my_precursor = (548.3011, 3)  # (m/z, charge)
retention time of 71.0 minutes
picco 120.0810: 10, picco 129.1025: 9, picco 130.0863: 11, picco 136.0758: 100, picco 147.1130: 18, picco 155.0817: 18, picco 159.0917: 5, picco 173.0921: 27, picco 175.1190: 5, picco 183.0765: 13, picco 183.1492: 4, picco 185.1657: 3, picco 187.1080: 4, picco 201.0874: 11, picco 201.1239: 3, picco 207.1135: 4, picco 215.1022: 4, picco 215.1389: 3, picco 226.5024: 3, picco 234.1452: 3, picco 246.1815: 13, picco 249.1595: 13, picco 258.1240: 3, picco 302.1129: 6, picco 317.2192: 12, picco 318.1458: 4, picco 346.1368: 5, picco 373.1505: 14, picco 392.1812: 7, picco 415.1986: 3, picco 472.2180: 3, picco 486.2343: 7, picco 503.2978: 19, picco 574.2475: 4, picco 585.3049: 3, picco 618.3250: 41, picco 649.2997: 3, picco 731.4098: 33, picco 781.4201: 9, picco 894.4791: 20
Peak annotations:
m/z 136.08: imm(Y)
m/z 175.12: y1
m/z 187.11: a2
m/z 215.10: b2
m/z 781.42: y7
Proposed sequence: VDVIANHITSLYAAR
ID confidence: 60%
Probably mixed in: EAYLDWAVK (2+, m/z 547.78): y1 147.11, b2 201.09, y2 246.18, y3 317.22, y4 503.30, y5 618.33, y6 731.41

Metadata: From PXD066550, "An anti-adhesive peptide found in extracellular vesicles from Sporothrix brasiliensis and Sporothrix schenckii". The sample was sourced from Sporothrix sp. Digestion protease: trypsin. MS/MS on Orbitrap Exploris 480, fragmentation by HCD.